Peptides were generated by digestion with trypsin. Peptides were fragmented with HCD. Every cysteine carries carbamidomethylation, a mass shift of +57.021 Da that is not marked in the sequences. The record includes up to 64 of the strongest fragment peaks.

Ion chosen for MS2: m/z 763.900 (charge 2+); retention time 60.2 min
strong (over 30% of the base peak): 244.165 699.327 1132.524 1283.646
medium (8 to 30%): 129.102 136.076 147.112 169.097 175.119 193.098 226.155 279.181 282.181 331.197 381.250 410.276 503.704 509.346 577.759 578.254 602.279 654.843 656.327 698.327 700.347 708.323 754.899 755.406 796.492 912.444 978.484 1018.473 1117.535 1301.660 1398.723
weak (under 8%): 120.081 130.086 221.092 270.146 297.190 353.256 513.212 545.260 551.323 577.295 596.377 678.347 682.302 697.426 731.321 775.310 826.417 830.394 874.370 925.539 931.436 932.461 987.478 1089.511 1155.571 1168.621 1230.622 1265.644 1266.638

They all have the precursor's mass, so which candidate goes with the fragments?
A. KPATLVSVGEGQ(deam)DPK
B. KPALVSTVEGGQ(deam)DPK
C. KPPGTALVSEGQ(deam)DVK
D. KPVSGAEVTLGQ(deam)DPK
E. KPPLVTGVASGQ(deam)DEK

Answer: B, KPALVSTVEGGQ(deam)DPK. Matched fragment ions of the b and y series: 14 for A, 22 for B, 4 for C, 8 for D and 4 for E.

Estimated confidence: almost certain
Annotated peaks: [(244.165, "y2"), (1283.646, "b13"), (226.155, "b2"), (129.102, "y1-H2O"), (1018.473, "y10"), (282.181, "internal PAL"), (509.346, "b5"), (147.112, "y1"), (755.406, "precursor-H2O^2 13C"), (754.899, "precursor-H2O^2"), (1301.660, "y13"), (1117.535, "y11"), (796.492, "b8"), (1398.723, "y14"), (169.097, "internal PA"), (602.279, "y6"), (381.250, "internal PALV"), (410.276, "b4"), (279.181, "b3-H2O"), (1266.638, "b13-H2O 13C"), (1265.644, "b13-H2O"), (731.321, "y7"), (697.426, "b7"), (297.190, "b3"), (130.086, "y1-NH3"), (1230.622, "y12"), (931.436, "y9"), (925.539, "b9"), (596.377, "b6"), (1168.621, "b12"), (830.394, "y8"), (545.260, "y5")]